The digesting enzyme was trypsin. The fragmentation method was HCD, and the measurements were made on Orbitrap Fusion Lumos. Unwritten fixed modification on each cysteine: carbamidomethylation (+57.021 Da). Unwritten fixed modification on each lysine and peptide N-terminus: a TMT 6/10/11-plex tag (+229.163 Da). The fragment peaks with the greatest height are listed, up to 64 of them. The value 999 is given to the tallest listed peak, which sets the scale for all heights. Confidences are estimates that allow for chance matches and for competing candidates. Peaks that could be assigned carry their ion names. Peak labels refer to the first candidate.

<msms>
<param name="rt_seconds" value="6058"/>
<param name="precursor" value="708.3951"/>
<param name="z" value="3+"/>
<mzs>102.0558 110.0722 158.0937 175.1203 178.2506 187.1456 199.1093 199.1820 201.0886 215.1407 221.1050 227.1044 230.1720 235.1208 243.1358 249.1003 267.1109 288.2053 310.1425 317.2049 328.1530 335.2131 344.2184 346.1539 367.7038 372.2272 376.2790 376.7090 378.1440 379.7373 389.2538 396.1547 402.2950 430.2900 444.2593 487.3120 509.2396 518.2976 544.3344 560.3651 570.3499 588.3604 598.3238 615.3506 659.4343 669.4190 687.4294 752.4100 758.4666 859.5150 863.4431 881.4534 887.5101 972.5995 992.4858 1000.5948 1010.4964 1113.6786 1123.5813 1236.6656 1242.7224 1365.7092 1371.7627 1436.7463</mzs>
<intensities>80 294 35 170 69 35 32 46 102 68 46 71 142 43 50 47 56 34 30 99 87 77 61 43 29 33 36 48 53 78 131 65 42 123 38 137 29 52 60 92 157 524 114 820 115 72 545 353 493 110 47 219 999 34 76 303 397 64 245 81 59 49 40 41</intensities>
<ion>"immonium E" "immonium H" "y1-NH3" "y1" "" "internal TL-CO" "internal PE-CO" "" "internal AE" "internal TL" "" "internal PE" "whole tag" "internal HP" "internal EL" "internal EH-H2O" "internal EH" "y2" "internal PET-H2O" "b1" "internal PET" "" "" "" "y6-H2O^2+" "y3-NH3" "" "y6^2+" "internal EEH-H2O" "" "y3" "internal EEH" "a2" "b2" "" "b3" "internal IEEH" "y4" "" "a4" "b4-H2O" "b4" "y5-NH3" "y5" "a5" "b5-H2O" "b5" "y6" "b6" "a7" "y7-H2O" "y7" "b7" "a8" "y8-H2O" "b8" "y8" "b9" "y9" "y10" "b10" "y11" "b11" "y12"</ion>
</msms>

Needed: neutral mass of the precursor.
It is 2122.163 Da, since (m/z − 1.00728) × 3 gives that value.

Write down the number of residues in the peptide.
17 amino acid residues.

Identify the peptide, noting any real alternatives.
SIGTVAELIEEHPETLR
Probability: 0.99

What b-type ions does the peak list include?
b1, b2, b3, b4, b5, b6, b7, b8, b9, b10 and b11.

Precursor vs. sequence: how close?
We calculate m/z 708.3897, so the error is +7.6 ppm.

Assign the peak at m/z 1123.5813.
Assignment for m/z 1123.5813: y9, i.e. the last 9 residues (IEEHPETLR), charge 1+.

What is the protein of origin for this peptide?
Transcriptional regulator, MerR family (Dhaf_4233, B8FUH0), residues 10 to 26.